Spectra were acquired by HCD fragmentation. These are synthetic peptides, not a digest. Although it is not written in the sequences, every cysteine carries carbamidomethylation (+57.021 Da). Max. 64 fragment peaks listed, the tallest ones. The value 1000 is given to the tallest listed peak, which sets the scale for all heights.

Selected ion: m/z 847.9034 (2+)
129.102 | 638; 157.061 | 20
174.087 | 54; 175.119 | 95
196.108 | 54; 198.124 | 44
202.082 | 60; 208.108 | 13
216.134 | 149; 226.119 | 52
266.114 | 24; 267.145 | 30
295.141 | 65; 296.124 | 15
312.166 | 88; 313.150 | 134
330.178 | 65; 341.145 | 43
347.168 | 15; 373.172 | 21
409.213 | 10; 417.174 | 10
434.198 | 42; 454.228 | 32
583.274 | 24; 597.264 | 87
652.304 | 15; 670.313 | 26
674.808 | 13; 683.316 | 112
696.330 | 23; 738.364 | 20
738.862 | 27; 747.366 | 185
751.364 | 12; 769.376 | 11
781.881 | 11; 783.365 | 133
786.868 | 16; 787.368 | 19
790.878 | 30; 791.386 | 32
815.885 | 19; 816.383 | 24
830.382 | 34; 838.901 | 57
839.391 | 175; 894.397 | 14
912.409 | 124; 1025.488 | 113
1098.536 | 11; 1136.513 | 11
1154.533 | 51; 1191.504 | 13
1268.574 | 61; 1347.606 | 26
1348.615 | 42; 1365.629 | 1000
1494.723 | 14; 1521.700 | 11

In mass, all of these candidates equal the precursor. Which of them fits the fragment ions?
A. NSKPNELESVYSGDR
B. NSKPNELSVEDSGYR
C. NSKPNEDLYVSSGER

A

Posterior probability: 0.99
Ion assignments: 175.119 y1; 347.168 y3; 434.198 y4; 597.264 y5; 696.330 y6; 783.365 y7; 912.409 y8; 1025.488 y9; 1154.533 y10; 1268.574 y11; 1365.629 y12; 683.316 y12²⁺; 747.366 y13²⁺; 790.878 y14²⁺; 202.082 b2; 330.178 b3; 670.313 b6; 1098.536 b10; 417.174 y4-NH3; 894.397 y8-H2O; 1136.513 y10-H2O; 1347.606 y12-H2O; 674.808 y12-NH3²⁺; 738.364 y13-H2O²⁺; 738.862 y13-NH3²⁺; 781.881 y14-H2O²⁺; 312.166 b3-H2O; 313.150 b3-NH3; 409.213 b4-H2O; 652.304 b6-H2O; 174.087 a2; 838.901 precursor-H2O²⁺; 839.391 precursor-NH3²⁺; 198.124 int. SK-H2O; 216.134 int. SK; 341.145 int. PNE; 454.228 int. PNEL; 583.274 int. PNELE; 791.386 y14²⁺ 13C; 1348.615 y12-H2O 13C